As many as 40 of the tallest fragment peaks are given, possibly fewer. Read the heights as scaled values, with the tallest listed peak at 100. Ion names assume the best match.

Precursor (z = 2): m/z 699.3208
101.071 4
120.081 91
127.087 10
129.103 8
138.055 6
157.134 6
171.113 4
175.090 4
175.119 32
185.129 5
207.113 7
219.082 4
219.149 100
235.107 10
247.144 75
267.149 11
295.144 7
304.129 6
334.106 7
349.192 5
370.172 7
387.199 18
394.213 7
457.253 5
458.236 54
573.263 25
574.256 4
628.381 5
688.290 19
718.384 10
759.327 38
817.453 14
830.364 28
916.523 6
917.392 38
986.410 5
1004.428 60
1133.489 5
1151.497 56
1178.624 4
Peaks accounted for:
120.081,immonium F
175.119,y1
207.113,FS-CO internal
219.149,a2
235.107,FS internal
247.144,b2
267.149,FF-CO internal
295.144,FF internal
370.172,y3-NH3
387.199,y3
394.213,b3
458.236,y4
573.263,y5
688.290,y6
759.327,y7
830.364,y8
917.392,y9
986.410,y10-H2O
1004.428,y10
1133.489,y11-H2O
1151.497,y11
Match: VFFSSAADDAPDR 0.99
Mods: none
Cleavages seen: 10 of 12
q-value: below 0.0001
Protein match: Transcriptional regulator MraZ (mraZ, Q0RNQ0)
Observed mass: 1396.627 Da
Another precursor seems to contribute: AM(+15.99)DFVVGSAQISR (2+, m/z 698.85): b2 219.082, b3 334.106, y7 718.384, y8 817.453, y9 916.523, y11 1178.624

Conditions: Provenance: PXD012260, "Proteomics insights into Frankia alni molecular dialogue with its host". Sampled organism(s): Frankia alni ACN14a. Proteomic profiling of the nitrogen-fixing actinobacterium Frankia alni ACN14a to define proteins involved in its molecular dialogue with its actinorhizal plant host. The proteins were cleaved with trypsin. The mass spectrometer was Q Exactive.